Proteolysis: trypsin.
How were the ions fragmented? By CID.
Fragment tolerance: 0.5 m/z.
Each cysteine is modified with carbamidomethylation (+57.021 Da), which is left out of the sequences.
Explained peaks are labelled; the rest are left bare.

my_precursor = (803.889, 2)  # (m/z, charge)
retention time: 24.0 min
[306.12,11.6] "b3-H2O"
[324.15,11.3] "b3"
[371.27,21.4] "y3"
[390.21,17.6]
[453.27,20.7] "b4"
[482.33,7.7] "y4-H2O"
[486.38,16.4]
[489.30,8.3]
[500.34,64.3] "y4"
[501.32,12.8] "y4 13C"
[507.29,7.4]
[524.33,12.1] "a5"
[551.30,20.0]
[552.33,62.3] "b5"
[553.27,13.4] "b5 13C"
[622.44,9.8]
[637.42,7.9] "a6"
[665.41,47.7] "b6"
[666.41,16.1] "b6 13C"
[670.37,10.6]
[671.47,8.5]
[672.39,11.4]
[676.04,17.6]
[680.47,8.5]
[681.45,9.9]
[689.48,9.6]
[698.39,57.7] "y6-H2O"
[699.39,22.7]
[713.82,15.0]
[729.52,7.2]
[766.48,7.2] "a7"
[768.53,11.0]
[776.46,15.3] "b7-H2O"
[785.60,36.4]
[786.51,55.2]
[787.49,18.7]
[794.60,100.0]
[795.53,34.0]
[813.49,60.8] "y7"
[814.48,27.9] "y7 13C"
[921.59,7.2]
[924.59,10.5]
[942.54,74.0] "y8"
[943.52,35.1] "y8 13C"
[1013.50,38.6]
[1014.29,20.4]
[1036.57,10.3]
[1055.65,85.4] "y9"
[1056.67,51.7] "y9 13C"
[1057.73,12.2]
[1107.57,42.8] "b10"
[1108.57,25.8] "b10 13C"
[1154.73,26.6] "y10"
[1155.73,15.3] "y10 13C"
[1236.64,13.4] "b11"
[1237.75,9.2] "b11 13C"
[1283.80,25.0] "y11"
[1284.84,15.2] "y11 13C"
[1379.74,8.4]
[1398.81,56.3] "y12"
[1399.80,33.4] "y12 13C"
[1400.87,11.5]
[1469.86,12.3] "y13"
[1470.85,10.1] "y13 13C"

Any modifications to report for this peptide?
No modification to report.

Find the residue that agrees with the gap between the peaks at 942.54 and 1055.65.
The spacing of 113.11 matches leucine or isoleucine (L/I), whose residue mass is 113.08.

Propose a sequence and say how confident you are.
1. HADEVIEPTDEPVR | 0.99